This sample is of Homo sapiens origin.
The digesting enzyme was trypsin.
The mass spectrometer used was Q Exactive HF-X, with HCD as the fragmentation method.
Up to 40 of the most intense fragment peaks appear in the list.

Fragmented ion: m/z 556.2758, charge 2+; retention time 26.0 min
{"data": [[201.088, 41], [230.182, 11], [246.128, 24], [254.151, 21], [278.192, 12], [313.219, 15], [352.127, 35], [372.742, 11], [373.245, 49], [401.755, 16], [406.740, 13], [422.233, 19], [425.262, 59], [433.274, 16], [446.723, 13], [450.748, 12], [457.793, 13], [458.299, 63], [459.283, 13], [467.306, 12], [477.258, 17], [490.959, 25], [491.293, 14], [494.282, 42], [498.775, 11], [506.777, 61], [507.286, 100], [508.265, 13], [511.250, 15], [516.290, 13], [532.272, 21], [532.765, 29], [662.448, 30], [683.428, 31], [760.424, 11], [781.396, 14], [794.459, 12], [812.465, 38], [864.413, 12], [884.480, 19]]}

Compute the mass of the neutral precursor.
Multiplying (m/z − 1.00728) by 2 gives a neutral mass of 1110.537 Da.

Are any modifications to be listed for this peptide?
Affirmative: phosphorylation on T3, a SILAC label on K5, phosphorylation on S6 and a SILAC label on K9.

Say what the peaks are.
ion	m/z
y6+	760.424
b3+ +LGT(ph)	352.127
y4-H3PO4+	433.274
y6-H3PO4+	662.448
y7-H3PO4++	422.233
y8-H3PO4++	450.748
b3-H3PO4+	254.151
prec-H3PO4++	507.286

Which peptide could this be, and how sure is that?
LGT(ph)PK(+4)S(ph)VNK(+4) [99%]